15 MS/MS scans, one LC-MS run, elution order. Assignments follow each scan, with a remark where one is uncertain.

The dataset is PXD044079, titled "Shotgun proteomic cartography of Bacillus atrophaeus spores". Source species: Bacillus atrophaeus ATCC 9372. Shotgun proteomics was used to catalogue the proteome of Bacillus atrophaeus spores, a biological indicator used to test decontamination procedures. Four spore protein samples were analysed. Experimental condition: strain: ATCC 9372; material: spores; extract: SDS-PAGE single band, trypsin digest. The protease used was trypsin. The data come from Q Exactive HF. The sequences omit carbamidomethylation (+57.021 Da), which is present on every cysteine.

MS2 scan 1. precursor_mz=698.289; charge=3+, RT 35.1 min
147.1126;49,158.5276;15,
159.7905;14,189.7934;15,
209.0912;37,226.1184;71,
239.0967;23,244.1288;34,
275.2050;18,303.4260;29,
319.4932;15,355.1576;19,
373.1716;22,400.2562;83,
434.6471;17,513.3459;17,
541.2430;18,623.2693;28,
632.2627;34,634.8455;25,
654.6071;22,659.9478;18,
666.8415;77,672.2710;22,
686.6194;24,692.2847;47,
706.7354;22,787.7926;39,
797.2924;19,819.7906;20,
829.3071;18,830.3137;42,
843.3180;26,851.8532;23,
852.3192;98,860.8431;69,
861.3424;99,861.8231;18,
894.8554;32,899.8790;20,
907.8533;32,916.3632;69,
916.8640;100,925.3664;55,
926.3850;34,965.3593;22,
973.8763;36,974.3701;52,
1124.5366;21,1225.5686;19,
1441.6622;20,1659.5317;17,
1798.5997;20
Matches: unidentified

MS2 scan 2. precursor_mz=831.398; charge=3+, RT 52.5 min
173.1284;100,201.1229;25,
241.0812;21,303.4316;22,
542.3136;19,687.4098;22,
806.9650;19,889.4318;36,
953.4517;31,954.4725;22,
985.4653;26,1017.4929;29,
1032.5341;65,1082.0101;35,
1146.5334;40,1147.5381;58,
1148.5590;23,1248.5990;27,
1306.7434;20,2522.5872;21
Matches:
* SIEEQQNRVCTN(+0.98)GGSGSGGSVIVR (85%)
Fragment matches:
687.4098 → y7
1032.5341 → y12
1248.5990 → y14
889.4318 → y18^2+
953.4517 → y19^2+
1017.4929 → y20^2+
1082.0101 → y21^2+
1146.5334 → y22^2+
201.1229 → b2
985.4653 → b8
173.1284 → a2

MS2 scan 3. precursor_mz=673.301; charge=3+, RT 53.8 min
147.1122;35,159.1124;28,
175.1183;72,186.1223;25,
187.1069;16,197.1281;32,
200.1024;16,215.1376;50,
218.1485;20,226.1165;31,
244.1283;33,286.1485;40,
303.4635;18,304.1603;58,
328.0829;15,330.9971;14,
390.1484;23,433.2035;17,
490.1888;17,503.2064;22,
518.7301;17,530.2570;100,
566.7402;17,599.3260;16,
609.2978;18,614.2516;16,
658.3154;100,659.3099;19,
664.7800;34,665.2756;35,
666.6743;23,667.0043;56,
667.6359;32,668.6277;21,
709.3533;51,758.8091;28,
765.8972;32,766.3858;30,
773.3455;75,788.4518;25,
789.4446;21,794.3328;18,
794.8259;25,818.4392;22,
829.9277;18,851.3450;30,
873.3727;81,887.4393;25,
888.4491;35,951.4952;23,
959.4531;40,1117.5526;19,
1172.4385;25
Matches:
* SGKGTAMAYDQIDGAPEER plus a sodium ion in place of a proton (+21.982 Da), site not determined (90%)
Fragment matches:
175.1183 → y1
304.1603 → y2
433.2035 → y3
530.2570 → y4
658.3154 → y6
773.3455 → y7
758.8091 → y13^2+
794.3328 → y14^2+
873.3727 → y16^2+
566.7402 → b11^2+
286.1485 → y2-18
667.6359 → precursor-17^3+
226.1165 → int GAP

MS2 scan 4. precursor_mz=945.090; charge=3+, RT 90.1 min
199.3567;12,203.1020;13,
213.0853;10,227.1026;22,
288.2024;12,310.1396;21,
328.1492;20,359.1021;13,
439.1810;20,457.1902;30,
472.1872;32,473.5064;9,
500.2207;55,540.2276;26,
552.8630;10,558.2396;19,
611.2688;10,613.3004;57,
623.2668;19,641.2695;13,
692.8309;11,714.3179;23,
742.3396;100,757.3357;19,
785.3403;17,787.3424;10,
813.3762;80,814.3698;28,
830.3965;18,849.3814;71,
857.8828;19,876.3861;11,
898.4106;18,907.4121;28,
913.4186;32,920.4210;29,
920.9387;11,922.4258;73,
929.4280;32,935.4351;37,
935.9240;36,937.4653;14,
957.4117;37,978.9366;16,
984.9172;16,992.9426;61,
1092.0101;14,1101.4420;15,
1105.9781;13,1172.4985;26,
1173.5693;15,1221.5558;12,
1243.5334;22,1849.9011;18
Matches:
* M(+15.99)AD(-18.01)AILEAKQGEEEAEEAAPETETTTA (35%)
Fragment matches:
849.3814 → y8
920.4210 → y9
500.2207 → b5
613.3004 → b6
742.3396 → b7
813.3762 → b8
692.8309 → b13^2+
757.3357 → b14^2+
957.4117 → b18^2+
992.9426 → b19^2+
1105.9781 → b21^2+
310.1396 → int PET-18
328.1492 → int PET
457.1902 → int PETE
558.2396 → int PETET

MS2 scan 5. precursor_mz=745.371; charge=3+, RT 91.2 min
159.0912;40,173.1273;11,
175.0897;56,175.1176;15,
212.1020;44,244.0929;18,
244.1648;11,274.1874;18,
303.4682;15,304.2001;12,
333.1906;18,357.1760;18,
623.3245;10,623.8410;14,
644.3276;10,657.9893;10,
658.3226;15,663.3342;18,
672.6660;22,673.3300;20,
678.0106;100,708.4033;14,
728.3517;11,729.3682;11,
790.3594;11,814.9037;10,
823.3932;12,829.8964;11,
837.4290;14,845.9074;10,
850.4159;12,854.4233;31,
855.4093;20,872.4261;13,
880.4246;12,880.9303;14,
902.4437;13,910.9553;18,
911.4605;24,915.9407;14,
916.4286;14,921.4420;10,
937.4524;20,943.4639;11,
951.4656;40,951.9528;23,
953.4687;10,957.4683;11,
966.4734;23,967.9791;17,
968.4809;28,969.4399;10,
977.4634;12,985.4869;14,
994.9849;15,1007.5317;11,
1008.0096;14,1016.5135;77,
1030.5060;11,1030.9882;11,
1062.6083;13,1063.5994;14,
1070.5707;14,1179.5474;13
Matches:
* AMPNLSVIRPADGNETAAAWK and a sodium ion in place of a proton (+21.982 Da), position not fixed by the fragments (40%)
Fragment matches:
333.1906 → y2
969.4399 → y9
854.4233 → y16^2+
910.9553 → y17^2+
967.9791 → y18^2+
1016.5135 → y19^2+
678.0106 → y19^3+
880.4246 → b17^2+
915.9407 → b18^2+
951.4656 → b19^2+
845.9074 → y16-17^2+
902.4437 → y17-17^2+
1008.0096 → y19-17^2+
175.0897 → a2
244.0929 → int ADG
159.0912 → immonium W
880.9303 → b17^2+ iso1
911.4605 → y17^2+ iso1
968.4809 → y18^2+ iso1

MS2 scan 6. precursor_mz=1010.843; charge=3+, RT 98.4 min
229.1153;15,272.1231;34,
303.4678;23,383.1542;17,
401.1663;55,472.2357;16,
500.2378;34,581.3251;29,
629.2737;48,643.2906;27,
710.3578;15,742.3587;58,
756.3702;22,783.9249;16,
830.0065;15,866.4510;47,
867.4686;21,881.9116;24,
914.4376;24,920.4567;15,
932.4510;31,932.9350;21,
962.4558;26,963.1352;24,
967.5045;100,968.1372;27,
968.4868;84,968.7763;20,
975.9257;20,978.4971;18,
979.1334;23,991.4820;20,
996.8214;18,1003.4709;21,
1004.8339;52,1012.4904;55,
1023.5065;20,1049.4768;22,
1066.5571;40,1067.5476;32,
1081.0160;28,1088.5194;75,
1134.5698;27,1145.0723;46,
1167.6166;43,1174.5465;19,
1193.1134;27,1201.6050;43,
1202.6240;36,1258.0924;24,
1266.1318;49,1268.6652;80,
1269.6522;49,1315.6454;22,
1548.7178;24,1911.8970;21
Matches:
* VGDEVEIIGLQEENSKTTVTGVEMFRK and a sodium ion in place of a proton (+21.982 Da), position not fixed by the fragments (90%)
Fragment matches:
581.3251 → y4
710.3578 → y5
866.4510 → y7
967.5045 → y8
1066.5571 → y9
1167.6166 → y10
1268.6652 → y11
1003.4709 → y17^2+
1088.5194 → y19^2+
1145.0723 → y20^2+
1201.6050 → y21^2+
1266.1318 → y22^2+
272.1231 → b3
401.1663 → b4
500.2378 → b5
629.2737 → b6
742.3587 → b7
881.9116 → b16^2+
932.4510 → b17^2+
1193.1134 → y21-17^2+
383.1542 → b4-18
1023.5065 → b19-18^2+
472.2357 → a5
1004.8339 → precursor-18^3+
229.1153 → int EV

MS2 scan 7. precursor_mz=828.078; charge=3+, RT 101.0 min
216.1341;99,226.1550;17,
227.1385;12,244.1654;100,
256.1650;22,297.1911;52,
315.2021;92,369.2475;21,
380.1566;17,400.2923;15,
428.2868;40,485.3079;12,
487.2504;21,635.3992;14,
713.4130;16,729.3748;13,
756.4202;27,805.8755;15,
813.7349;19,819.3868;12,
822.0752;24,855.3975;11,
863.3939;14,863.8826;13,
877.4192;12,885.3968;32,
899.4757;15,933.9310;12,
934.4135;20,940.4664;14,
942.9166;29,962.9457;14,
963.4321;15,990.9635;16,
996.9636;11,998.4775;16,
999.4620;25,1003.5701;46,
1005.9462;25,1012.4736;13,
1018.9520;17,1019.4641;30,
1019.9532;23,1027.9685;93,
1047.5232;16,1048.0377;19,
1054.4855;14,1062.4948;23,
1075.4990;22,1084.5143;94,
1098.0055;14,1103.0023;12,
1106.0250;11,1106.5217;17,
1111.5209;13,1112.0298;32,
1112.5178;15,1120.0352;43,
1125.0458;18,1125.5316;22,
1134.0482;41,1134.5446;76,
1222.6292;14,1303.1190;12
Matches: no confident match

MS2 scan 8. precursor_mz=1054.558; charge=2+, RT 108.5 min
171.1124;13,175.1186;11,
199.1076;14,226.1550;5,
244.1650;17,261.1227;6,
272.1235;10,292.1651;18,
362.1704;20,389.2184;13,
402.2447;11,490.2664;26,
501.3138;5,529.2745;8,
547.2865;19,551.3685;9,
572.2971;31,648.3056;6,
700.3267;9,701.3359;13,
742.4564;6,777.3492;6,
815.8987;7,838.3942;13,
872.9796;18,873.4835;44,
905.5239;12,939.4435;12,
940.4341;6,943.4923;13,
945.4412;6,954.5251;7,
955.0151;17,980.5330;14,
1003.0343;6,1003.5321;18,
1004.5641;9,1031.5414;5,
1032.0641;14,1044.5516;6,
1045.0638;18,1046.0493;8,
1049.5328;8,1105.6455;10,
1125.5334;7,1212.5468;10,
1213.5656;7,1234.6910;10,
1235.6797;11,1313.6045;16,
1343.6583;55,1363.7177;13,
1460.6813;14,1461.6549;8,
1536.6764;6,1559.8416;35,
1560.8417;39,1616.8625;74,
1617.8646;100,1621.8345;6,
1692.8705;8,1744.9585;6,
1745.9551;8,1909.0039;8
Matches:
* TPYKGPVEETVYQLVGGIR at M+2 (90%)
Fragment matches:
175.1186 → y1
402.2447 → y4
501.3138 → y5
742.4564 → y7
905.5239 → y8
1105.6455 → y10
1363.7177 → y12
1559.8416 → y14
1616.8625 → y15
1744.9585 → y16
872.9796 → y16^2+
1003.0343 → y18^2+
199.1076 → b2
362.1704 → b3
490.2664 → b4
547.2865 → b5
529.2745 → b5-18
171.1124 → a2
1044.5516 → precursor-18^2+
389.2184 → int PYK
873.4835 → y16^2+ iso1
1003.5321 → y18^2+ iso1
1560.8417 → y14 iso1
1617.8646 → y15 iso1
1745.9551 → y16 iso1

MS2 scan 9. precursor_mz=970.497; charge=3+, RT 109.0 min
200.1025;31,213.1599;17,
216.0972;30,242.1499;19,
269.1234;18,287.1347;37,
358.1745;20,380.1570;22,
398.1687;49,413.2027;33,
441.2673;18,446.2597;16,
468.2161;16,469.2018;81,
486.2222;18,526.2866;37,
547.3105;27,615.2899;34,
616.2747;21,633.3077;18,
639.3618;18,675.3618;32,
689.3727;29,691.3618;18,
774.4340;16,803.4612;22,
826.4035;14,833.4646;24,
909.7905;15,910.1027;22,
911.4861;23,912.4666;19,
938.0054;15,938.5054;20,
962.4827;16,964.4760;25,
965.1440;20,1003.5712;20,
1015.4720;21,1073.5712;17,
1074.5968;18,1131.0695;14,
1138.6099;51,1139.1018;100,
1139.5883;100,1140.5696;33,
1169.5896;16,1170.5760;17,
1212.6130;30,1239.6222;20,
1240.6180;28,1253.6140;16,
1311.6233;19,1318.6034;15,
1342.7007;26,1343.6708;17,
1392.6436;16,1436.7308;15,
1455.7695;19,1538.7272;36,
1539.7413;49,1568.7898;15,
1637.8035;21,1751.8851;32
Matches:
* QASQAFPSIDILVNNAAEQ(+0.98)HVQTGIEK (55%)
* QASQAFPSIDILVN(+0.98)NAAEQHVQTGIEK (20%)
* QASQAFPSIDILVNN(+0.98)AAEQHVQTGIEK (10%)
* QASQAFPSIDILVNNAAEQHVQTGIEK at M+1 (10%)
Fragment matches (first sequence):
446.2597 → y4
547.3105 → y5
675.3618 → y6
774.4340 → y7
911.4861 → y8
1169.5896 → y10
1240.6180 → y11
1539.7413 → y14
1751.8851 → y16
1139.1018 → y21^2+
1212.6130 → y22^2+
200.1025 → b2
287.1347 → b3
486.2222 → b5
633.3077 → b6
1239.6222 → y23-17^2+
269.1234 → b3-18
398.1687 → b4-17
468.2161 → b5-18
469.2018 → b5-17
615.2899 → b6-18
616.2747 → b6-17
912.4666 → b9-18
1140.5696 → b11-18
964.4760 → precursor-18^3+
213.1599 → int LV
216.0972 → int SQ
358.1745 → int ASQA
413.2027 → int PSID
441.2673 → int DILV
526.2866 → int PSIDI

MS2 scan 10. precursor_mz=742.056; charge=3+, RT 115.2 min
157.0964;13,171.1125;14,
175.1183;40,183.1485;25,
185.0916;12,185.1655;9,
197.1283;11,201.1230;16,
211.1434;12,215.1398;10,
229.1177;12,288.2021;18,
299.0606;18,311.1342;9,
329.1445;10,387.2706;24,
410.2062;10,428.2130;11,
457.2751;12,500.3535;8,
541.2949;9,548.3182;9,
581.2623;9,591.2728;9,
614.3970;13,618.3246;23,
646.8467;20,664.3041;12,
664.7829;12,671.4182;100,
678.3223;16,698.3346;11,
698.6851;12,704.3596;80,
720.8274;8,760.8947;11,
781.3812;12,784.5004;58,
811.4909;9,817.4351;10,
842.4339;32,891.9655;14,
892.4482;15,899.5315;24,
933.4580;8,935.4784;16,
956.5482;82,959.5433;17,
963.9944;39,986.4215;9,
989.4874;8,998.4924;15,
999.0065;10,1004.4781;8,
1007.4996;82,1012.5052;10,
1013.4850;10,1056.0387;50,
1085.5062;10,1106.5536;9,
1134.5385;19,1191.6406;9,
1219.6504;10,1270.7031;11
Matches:
* IPSGSVYIDGSGIGDIGNIVLR, carrying a sodium ion in place of a proton (+21.982 Da) at an undetermined site (90%)
Fragment matches:
175.1183 → y1
288.2021 → y2
387.2706 → y3
500.3535 → y4
614.3970 → y5
671.4182 → y6
784.5004 → y7
899.5315 → y8
956.5482 → y9
1270.7031 → y13
760.8947 → y15^2+
842.4339 → y16^2+
891.9655 → y17^2+
935.4784 → y18^2+
963.9944 → y19^2+
1007.4996 → y20^2+
1056.0387 → y21^2+
211.1434 → b2
541.2949 → b6
704.3596 → b7
817.4351 → b8
999.0065 → y20-17^2+
183.1485 → a2
157.0964 → int PS-28
171.1125 → int GI
185.0916 → int PS
201.1230 → int DI-28
229.1177 → int DI
329.1445 → int PSGS
428.2130 → int PSGSV
591.2728 → int PSGSVY

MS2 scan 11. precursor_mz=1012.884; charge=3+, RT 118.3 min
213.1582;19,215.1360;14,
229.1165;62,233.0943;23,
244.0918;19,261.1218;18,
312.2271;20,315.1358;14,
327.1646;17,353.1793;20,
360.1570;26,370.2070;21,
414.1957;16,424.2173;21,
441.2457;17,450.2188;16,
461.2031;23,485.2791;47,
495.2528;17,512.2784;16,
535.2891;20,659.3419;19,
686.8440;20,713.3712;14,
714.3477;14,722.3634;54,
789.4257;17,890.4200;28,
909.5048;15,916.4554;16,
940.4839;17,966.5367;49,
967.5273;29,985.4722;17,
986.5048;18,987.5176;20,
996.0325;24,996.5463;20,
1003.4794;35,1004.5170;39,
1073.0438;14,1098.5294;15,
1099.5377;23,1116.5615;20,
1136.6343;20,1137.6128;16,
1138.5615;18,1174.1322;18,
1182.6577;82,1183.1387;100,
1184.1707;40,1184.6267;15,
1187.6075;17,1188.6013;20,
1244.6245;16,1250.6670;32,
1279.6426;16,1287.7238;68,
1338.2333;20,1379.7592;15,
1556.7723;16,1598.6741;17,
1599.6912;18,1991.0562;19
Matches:
* DIMTPLPYIGVDVEIKNGIGPVIDNPVR at M+2 (90%)
Fragment matches:
485.2791 → y4
909.5048 → y8
966.5367 → y9
1136.6343 → y11
1250.6670 → y12
967.5273 → y18^2+
1991.0562 → y19
996.0325 → y19^2+
1182.6577 → y22^2+
1287.7238 → y24^2+
1338.2333 → y25^2+
229.1165 → b2
360.1570 → b3
461.2031 → b4
987.5176 → y19-17^2+
1174.1322 → y22-17^2+

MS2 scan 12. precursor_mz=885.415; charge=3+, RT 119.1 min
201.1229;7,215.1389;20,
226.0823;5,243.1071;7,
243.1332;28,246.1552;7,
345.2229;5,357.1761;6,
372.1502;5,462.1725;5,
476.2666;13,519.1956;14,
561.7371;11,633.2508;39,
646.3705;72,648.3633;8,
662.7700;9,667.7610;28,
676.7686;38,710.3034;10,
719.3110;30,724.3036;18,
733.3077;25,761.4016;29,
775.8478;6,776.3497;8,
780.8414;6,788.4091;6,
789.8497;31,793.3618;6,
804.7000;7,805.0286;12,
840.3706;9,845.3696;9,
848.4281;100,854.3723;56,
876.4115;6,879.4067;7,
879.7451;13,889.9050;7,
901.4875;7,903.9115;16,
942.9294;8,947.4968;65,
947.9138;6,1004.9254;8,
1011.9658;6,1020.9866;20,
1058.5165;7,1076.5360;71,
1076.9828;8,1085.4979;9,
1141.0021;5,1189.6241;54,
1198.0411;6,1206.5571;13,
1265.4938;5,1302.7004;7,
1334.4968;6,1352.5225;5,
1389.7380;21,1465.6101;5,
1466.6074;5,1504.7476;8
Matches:
* IENQEGVDNIDSILEVSDGLMVAR plus a calcium ion in place of two protons (+37.947 Da), site not determined (90%)
Fragment matches:
246.1552 → y2
345.2229 → y3
476.2666 → y4
646.3705 → y6
761.4016 → y7
848.4281 → y8
947.4968 → y9
1076.5360 → y10
1189.6241 → y11
1302.7004 → y12
1389.7380 → y13
1504.7476 → y14
942.9294 → y17^2+
1020.9866 → y19^2+
1085.4979 → y20^2+
1206.5571 → y22^2+
804.7000 → y22^3+
243.1332 → b2
357.1761 → b3
1265.4938 → b11
1352.5225 → b12
1465.6101 → b13
1058.5165 → y10-18
1011.9658 → y19-18^2+
1076.9828 → y20-17^2+
1198.0411 → y22-17^2+
1334.4968 → b12-18
215.1389 → a2
879.4067 → precursor-18^3+
879.7451 → precursor-17^3+
201.1229 → int SI
243.1071 → int NQ
372.1502 → int ENQ
805.0286 → y22^3+ iso1
1466.6074 → b13 iso1

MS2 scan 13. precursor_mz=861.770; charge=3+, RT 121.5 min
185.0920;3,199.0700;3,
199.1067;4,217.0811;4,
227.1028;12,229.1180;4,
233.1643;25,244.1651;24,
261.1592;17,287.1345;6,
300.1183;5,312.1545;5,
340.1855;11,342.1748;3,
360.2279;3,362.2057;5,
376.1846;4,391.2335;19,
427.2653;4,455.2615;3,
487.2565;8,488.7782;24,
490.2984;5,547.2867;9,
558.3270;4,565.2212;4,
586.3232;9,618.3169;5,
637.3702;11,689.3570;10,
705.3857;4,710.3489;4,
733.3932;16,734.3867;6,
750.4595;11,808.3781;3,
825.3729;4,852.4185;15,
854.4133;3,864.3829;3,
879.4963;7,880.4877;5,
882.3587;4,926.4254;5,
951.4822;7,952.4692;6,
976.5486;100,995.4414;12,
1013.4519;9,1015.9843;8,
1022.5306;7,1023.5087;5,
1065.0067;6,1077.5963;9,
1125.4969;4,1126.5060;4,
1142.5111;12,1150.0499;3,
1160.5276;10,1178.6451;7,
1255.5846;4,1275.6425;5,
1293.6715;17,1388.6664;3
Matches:
* AAAAGIVGVQVDGMDALAVYAATAEAR with a sodium ion in place of a proton (+21.982 Da) (unlocalised) (40%)
Fragment matches:
547.2867 → y5
618.3169 → y6
689.3570 → y7
852.4185 → y8
951.4822 → y9
1022.5306 → y10
1065.0067 → y21^2+
1150.0499 → y23^2+
342.1748 → b5
455.2615 → b6
427.2653 → a6

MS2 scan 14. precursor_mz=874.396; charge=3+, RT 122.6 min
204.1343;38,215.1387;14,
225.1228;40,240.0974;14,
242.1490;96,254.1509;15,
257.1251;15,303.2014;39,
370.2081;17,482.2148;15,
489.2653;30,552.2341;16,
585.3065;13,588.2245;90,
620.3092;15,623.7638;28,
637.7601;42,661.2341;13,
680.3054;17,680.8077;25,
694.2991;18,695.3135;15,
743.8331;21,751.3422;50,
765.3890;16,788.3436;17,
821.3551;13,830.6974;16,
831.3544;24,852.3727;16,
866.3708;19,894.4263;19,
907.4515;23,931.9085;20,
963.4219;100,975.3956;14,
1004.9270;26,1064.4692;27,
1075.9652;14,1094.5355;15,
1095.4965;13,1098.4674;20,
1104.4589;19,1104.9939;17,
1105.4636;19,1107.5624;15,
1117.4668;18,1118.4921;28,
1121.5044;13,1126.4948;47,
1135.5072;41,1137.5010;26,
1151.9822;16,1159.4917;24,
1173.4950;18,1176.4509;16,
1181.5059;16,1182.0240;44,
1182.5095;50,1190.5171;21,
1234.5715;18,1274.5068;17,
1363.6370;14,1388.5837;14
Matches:
* IQQGWFDFDVIVATPDMMGEVGK and a calcium ion in place of two protons (+37.947 Da), position not fixed by the fragments (90%)
Fragment matches:
204.1343 → y2
303.2014 → y3
489.2653 → y5
620.3092 → y6
751.3422 → y7
866.3708 → y8
963.4219 → y9
482.2148 → y9^2+
1064.4692 → y10
1135.5072 → y11
1234.5715 → y12
1004.9270 → y18^2+
1126.4948 → y20^2+
1190.5171 → y21^2+
242.1490 → b2
370.2081 → b3
1274.5068 → b10
1118.4921 → y11-17
1117.4668 → y20-18^2+
1181.5059 → y21-18^2+
225.1228 → b2-17
257.1251 → int QQ

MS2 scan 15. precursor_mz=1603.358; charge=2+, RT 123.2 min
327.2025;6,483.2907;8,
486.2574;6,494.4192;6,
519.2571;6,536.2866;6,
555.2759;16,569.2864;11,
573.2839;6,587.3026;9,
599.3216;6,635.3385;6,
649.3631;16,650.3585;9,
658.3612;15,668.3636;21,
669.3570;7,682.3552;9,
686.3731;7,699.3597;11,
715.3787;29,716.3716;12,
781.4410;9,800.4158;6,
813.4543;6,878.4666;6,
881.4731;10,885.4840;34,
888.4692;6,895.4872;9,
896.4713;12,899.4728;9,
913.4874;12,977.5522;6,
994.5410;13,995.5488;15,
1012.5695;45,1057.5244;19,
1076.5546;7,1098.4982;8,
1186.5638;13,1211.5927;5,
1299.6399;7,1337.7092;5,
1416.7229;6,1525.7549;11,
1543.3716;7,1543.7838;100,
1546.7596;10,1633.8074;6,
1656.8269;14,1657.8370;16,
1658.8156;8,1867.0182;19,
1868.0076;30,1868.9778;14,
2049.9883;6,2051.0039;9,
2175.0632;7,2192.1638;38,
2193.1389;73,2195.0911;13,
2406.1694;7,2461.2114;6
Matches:
* ITVTDGVLNVPNNPIIPFIEGDGIGPDIWK at M+2 (90%)
Fragment matches:
658.3612 → y5
715.3787 → y6
885.4840 → y8
1057.5244 → y10
1186.5638 → y11
1299.6399 → y12
1543.7838 → y14
1867.0182 → y17
2192.1638 → y20
587.3026 → b6
686.3731 → b7
913.4874 → b9
1012.5695 → b10
1337.7092 → b13
1525.7549 → y14-18
569.2864 → b6-18
668.3636 → b7-18
781.4410 → b8-18
895.4872 → b9-18
896.4713 → b9-17
994.5410 → b10-18
995.5488 → b10-17
1416.7229 → b14-18
327.2025 → int VLN
536.2866 → int PNNPI
649.3631 → int PNNPII
1868.0076 → y17 iso1